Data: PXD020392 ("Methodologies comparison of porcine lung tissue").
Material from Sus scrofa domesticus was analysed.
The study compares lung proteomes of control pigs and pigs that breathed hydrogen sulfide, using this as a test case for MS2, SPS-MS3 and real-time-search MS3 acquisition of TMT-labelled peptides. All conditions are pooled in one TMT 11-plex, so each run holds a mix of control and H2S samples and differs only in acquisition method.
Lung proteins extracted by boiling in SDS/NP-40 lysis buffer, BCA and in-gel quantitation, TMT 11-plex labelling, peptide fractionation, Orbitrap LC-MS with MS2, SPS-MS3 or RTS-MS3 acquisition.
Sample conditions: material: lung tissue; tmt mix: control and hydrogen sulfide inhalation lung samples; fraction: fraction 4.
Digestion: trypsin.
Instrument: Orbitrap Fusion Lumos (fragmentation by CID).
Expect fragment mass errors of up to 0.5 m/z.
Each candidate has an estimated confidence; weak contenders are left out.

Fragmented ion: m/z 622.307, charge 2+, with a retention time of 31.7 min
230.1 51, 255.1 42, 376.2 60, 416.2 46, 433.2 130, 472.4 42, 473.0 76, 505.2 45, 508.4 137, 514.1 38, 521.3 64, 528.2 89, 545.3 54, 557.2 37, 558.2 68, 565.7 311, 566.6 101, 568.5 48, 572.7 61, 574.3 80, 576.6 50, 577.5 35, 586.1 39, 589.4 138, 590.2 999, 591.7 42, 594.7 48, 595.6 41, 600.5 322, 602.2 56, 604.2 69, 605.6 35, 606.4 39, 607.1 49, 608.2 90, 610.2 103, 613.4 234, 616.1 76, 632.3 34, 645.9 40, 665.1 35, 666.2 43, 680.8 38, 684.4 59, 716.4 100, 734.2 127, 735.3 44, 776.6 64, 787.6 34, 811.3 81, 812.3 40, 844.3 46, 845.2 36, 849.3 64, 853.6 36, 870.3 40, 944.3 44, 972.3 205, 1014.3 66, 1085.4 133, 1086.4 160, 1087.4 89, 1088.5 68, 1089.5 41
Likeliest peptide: [TMT6plex]-GSFYC[Carbamidomethyl]QPR (highly likely)
Modifications: a TMT 6/10/11-plex tag on the N-terminus and carbamidomethylation on C5 | Molecular formula: C52[13C]4H83N14[15N]O15S | Share of listed intensity explained: 12% | Cleavages seen: 5 of 7 | Protein's organism: Sus scrofa | Residues the ladder does not order: G1-S2, P7-R8
Fragment annotation:
mz,ion
870.3,y6
521.3,b3 +[TMT6plex]-GSF
684.4,b4 +Y
844.3,b5 +C[Carbamidomethyl]
972.3,b6 +Q
255.1,y2-NH3
613.4,p-H2O(2+)